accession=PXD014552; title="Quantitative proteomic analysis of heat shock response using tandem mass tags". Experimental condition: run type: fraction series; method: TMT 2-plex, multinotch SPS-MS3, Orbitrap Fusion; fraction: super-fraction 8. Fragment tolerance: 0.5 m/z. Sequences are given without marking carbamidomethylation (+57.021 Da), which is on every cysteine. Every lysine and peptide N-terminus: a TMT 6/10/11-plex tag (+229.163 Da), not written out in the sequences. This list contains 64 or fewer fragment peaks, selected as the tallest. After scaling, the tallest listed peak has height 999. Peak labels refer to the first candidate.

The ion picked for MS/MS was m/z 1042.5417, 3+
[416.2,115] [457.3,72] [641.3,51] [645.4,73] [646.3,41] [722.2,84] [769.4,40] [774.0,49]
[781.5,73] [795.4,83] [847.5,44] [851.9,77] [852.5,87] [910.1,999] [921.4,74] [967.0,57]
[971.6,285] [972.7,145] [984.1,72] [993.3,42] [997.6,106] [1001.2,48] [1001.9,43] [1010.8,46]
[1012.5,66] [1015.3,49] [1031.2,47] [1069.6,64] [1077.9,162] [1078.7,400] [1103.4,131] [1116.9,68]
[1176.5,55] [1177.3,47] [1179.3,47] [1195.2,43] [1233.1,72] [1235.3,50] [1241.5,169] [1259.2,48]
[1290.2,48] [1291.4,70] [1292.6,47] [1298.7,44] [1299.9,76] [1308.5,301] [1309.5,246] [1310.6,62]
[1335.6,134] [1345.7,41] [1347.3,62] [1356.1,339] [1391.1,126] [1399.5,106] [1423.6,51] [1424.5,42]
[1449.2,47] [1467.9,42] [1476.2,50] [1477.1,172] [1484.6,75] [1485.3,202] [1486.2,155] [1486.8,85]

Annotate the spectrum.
{"1356.1": "b19++", "1308.5": "y10", "971.6": "b7", "1309.5": "y10 M+1", "1241.5": "b17++", "1077.9": "y15++", "972.7": "b7 M+1", "1335.6": "y20++", "1103.4": "b15++", "416.2": "y3", "1399.5": "y21++", "722.2": "b9++", "795.4": "b10++", "851.9": "b11++", "1299.9": "y19++", "921.4": "y7", "645.4": "y5", "457.3": "b2", "1423.6": "y11", "641.3": "b4", "1476.2": "b21++", "1179.3": "y17++", "1424.5": "y11 M+1", "769.4": "b5"}

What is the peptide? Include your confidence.
  VQALQSDKNFLDNCLFENDLQR, probability 99%

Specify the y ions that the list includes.
y3, y5, y7, y10, y11, y15, y17, y19, y20 and y21.